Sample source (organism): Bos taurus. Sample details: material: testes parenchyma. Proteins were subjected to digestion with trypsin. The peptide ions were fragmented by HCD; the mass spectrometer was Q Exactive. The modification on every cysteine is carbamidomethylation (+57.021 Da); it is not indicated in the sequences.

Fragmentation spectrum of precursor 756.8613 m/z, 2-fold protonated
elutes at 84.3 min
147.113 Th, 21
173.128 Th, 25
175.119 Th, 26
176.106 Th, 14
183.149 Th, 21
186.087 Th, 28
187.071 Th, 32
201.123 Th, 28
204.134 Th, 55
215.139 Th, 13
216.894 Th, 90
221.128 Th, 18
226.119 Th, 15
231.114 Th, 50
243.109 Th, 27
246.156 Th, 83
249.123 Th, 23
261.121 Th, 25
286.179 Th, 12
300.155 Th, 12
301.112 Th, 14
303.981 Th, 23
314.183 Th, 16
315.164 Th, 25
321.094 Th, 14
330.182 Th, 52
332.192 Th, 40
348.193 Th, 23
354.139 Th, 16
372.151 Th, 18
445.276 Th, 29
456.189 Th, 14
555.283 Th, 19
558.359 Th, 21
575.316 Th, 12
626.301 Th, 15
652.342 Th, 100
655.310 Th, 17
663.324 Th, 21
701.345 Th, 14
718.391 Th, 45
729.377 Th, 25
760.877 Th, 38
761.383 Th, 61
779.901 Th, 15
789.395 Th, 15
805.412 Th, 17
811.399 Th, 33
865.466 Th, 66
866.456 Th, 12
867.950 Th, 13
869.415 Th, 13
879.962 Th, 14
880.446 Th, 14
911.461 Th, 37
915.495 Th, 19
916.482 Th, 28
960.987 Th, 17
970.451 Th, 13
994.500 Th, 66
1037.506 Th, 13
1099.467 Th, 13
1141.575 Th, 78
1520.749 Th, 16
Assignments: 147.113 -> y1; 187.071 -> b2; 204.134 -> y2; 301.112 -> internal DGQ; 314.183 -> y3-H2O; 315.164 -> y3-NH3; 332.192 -> y3; 354.139 -> b4-H2O; 372.151 -> b4; 445.276 -> y4; 558.359 -> y5; 655.310 -> y11-NH3++; 718.391 -> y6; 865.466 -> y7; 994.500 -> y8; 1141.575 -> y9
Assignment: ADGQFEFCLLQGK (very high)
Formula: C67H101N17O21S
Backbone bonds with an ion: 10 of 12
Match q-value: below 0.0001
Protein: Gasdermin E (GSDME, E1BFC3)
Residues: 228-240
Measured neutral mass: 1511.708 Da
Residues the ladder does not order: A1-D2, G3-Q4
Probable co-eluting peptide: FTVVSITPSSLSLM[Oxidation]HPPPDAR/3 at m/z 756.73, with 175.119 -> y1; 246.156 -> y2; 249.123 -> b2; 348.193 -> b3; 652.342 -> y6; 789.395 -> y7; 1520.749 -> y14